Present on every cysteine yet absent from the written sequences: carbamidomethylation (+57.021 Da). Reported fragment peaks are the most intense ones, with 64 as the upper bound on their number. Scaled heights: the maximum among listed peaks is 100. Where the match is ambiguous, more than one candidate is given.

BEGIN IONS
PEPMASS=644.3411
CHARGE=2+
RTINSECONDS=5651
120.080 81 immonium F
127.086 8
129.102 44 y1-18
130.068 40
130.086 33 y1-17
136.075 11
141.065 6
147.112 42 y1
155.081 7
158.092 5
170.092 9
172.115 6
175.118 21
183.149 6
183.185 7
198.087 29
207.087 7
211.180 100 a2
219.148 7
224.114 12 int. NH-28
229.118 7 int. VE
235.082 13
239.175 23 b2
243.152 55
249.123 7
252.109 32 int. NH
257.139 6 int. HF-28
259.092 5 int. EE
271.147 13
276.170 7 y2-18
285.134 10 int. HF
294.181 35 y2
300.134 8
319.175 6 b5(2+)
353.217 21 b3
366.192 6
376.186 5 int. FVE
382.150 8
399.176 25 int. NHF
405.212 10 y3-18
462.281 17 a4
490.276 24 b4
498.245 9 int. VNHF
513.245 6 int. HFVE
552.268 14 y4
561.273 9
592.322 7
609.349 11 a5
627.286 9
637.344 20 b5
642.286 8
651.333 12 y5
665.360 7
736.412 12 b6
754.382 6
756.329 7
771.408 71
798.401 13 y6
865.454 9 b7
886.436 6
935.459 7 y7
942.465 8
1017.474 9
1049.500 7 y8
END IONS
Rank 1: (+26.02)-LVNHFVEEFK
Chance of being right: 90%
Monoisotopic mass: 1286.6659 Da; Precursor mass error: +1.3 ppm; Intensity explained: 61%; Backbone bonds with an ion: 8 of 9; Species: Homo sapiens; Order not fixed by the main ion series: L1-V2

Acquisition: Taxonomy: Homo sapiens. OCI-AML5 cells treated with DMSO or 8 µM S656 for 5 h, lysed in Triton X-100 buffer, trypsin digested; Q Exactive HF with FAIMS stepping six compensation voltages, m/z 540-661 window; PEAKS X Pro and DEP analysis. Sample details: strain: OCI-AML5; material: cells. Enzymatic digestion was performed using trypsin. Note that the data were acquired on Q Exactive HF with HCD fragmentation.